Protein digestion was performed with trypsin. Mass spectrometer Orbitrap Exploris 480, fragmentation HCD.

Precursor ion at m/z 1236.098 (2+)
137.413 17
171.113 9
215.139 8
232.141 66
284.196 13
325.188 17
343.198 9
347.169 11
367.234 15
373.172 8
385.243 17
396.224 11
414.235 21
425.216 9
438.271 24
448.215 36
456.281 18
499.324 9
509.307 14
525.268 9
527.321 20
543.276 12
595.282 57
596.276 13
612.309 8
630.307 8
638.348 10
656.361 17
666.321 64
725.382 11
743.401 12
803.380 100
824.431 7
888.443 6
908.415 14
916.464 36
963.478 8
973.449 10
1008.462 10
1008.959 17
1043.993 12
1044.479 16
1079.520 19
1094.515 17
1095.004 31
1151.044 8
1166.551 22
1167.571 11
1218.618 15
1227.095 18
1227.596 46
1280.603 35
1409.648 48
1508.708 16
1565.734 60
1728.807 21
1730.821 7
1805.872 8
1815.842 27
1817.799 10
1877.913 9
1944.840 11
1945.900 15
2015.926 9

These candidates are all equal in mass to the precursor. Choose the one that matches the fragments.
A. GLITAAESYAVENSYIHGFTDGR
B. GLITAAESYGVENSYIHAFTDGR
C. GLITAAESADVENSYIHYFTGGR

GLITAAESYGVENSYIHAFTDGR (B).

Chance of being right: 99%
Assigned peaks:
* 232.141 = y2
* 347.169 = y3
* 448.215 = y4
* 595.282 = y5
* 666.321 = y6
* 803.380 = y7
* 916.464 = y8
* 1079.520 = y9
* 1166.551 = y10
* 1280.603 = y11
* 1409.648 = y12
* 1508.708 = y13
* 1565.734 = y14
* 1728.807 = y15
* 1815.842 = y16
* 908.415 = y16²⁺
* 2015.926 = y18
* 1008.462 = y18²⁺
* 1043.993 = y19²⁺
* 1094.515 = y20²⁺
* 1151.044 = y21²⁺
* 171.113 = b2
* 284.196 = b3
* 385.243 = b4
* 456.281 = b5
* 527.321 = b6
* 656.361 = b7
* 743.401 = b8
* 963.478 = b10
* 1805.872 = b17
* 367.234 = b4-H2O
* 438.271 = b5-H2O
* 509.307 = b6-H2O
* 638.348 = b7-H2O
* 725.382 = b8-H2O
* 888.443 = b9-H2O
* 499.324 = a6
* 1227.095 = prec-H2O²⁺
* 1227.596 = prec-NH3²⁺
* 215.139 = IT internal
* 373.172 = TAAE internal
* 1008.959 = y18²⁺ isotope